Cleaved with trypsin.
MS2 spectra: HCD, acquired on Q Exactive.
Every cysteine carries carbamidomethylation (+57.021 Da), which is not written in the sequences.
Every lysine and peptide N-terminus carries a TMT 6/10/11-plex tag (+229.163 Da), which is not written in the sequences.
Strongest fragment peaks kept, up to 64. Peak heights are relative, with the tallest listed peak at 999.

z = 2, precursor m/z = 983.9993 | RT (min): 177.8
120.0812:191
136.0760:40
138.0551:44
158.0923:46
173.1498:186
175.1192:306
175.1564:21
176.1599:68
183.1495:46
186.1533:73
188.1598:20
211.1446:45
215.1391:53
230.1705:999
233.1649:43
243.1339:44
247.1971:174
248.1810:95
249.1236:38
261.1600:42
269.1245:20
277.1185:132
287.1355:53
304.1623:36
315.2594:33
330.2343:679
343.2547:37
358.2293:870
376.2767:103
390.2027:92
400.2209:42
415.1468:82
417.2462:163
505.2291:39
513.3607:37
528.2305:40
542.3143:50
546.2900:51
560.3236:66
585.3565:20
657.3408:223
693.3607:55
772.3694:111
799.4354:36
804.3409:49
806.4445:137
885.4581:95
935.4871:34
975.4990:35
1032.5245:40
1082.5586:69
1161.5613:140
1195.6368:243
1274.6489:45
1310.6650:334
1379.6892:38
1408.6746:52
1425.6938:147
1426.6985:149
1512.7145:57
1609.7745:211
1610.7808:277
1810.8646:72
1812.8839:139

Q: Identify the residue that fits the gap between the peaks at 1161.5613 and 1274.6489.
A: The residue mass of leucine or isoleucine (L/I) is 113.0841, which matches the gap of 113.0876.

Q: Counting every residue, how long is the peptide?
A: Peptide length = 14 residues.

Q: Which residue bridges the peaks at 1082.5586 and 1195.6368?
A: Spacing 113.0782 -> leucine or isoleucine (L/I), residue mass 113.0841.

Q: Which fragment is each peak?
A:
- y1 +R, 175.1192
- y2 +E, 304.1623
- y3 +I, 417.2462
- y4 +E, 546.2900
- y5 +F, 693.3607
- y6 +I, 806.4445
- y7 +E, 935.4871
- y8 +F, 1082.5586
- y9 +L, 1195.6368
- y10 +D, 1310.6650
- y11 +N(+0.98), 1425.6938
- y12 +S, 1512.7145
- y13 +P, 1609.7745
- b1 +Q, 358.2293
- b3 +PS, 542.3143
- b4 +N(+0.98), 657.3408
- b5 +D, 772.3694
- b6 +L, 885.4581
- b7 +F, 1032.5245
- b8 +E, 1161.5613
- b9 +I, 1274.6489
- y1-17, 158.0923
- y2-17, 287.1355
- y3-17, 400.2209
- y11-17, 1408.6746
- a1, 330.2343
- precursor-17(2+), 975.4990
- EI-28 internal, 215.1391
- LF-28 internal, 233.1649
- EI internal, 243.1339
- FE-28 internal, 249.1236
- LF internal, 261.1600
- FE internal, 277.1185
- LFE internal, 390.2027
- PSN(+0.98)D internal, 415.1468
- DLFE internal, 505.2291
- PSN(+0.98)DL internal, 528.2305
- Imm-F, 120.0812
- whole tag, 230.1705
- y11 13C, 1426.6985
- y13 13C, 1610.7808

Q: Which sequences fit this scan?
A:
1) QPSN(+0.98)DLFEIFEIER: 99%

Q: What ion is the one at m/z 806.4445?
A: Assignment for m/z 806.4445: y6, i.e. the last 6 residues (IFEIER), charge 1+.

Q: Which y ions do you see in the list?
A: y1, y2, y3, y4, y5, y6, y7, y8, y9, y10, y11, y12 and y13.

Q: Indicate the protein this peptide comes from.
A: Nephronectin (NPNT, Q6UXI9), residues 390 to 403.

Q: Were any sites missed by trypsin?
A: No site was missed.